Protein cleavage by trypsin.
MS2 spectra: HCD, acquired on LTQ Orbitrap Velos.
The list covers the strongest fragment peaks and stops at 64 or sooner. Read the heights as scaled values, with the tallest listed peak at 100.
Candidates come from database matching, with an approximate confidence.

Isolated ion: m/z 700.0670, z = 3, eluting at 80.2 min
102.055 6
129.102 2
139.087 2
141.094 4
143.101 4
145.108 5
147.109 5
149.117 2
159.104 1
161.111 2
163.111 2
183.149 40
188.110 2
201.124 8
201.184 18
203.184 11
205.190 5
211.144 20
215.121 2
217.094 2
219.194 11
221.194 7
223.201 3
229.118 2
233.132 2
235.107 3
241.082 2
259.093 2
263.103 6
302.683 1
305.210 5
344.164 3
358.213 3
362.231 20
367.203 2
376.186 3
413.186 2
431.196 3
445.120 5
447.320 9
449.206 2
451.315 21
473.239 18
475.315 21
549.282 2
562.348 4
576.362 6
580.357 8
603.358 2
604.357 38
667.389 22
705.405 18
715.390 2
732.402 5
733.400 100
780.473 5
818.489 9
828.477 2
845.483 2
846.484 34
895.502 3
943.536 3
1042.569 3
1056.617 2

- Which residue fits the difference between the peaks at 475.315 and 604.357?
  Subtraction gives 129.042, which matches the residue mass of glutamate (E) (129.043).

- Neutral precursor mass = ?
  Using (m/z − 1.00728) × 3, the mass is 2097.179 Da.

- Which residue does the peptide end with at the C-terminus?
  Lysine [K].

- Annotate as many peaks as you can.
  451.315 y(1), 580.357 y(2), 667.389 y(3), 780.473 y(4), 895.502 y(5), 1042.569 y(6), 362.231 b(1), 475.315 b(2), 604.357 b(3), 733.400 b(4), 846.484 b(5), 943.536 b(6), 1056.617 b(7), 562.348 y(2)-18, 715.390 b(4)-18, 828.477 b(5)-18, 447.320 a(2), 576.362 a(3), 705.405 a(4), 818.489 a(5), 183.149 internal-IP-28, 201.124 internal-IS, 211.144 internal-IP, 229.118 internal-DI, 235.107 internal-FD-28, 241.082 internal-EE-18, 259.093 internal-EE, 263.103 internal-FD, 358.213 internal-PIF, 376.186 internal-IFD, 473.239 internal-PIFD, 102.055 imm(E), 305.210 whole tag

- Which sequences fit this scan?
  (itraq8)-GLEEIPIFDISEK(itraq8)
Conf.: high
Could also be: none found

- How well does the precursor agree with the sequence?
  Calculation gives m/z 700.0679, hence an error of -1.3 ppm.

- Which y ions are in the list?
  y1, y2, y3, y4, y5 and y6.

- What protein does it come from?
  Telomere-associated protein RIF1 (Rif1, A0A8I6AHX2, Rattus norvegicus), residues 2329 to 2341 (other genes whose proteins hold it: 1).